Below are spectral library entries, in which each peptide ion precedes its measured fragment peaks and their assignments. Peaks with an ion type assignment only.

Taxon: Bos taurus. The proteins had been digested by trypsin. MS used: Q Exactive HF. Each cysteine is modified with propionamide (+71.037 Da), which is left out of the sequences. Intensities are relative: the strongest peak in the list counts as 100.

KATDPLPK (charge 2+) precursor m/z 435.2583
70.0656 | 31.2 <immonium P>
74.0605 | 5.5 <immonium T>
84.0812 | 93.7 <immonium K-NH3>
86.0968 | 47.1 <immonium L/I>
101.1074 | 9.0 <a1>
129.1023 | 74.7 <y1-H2O>
130.0859 | 9.6 <y1-NH3>
147.1125 | 14.3 <y1>
183.1129 | 3.7 <b2-NH3>
200.1388 | 5.5 <b2>
211.1450 | 4.0 <int. PL>
226.1539 | 21.9 <y2-H2O>
244.1657 | 100.0 <y2>
398.2041 | 5.0 <b4-H2O>
399.1910 | 13.0 <b4-NH3>
416.2135 | 34.8 <b4>
426.7432 | 9.8 <p-NH3^2+>
454.3025 | 43.2 <y4>
626.3499 | 10.6 <b6>
670.3768 | 6.9 <y6>
741.4127 | 11.0 <y7>
Conf.: near certain

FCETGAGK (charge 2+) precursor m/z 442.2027
74.0605 | 7.9 <immonium T>
84.0448 | 6.3 <immonium E-H2O>
84.0811 | 31.1 <immonium K-NH3>
102.0554 | 5.0 <immonium E>
120.0807 | 100.0 <immonium F>
129.1021 | 57.4 <y1-H2O>
130.0863 | 13.2 <y1-NH3>
147.1123 | 15.2 <y1>
204.1339 | 12.5 <y2>
212.1018 | 5.4 <int. TGA-H2O>
230.1136 | 4.1 <int. TGA>
294.1262 | 20.8 <a2>
322.1198 | 7.0 <b2>
332.1909 | 9.8 <y4>
368.6658 | 4.5 <y7^2+>
433.2435 | 13.2 <y5>
544.2711 | 6.4 <y6-H2O>
562.2818 | 20.7 <y6>
736.3311 | 13.2 <y7>
Conf.: near certain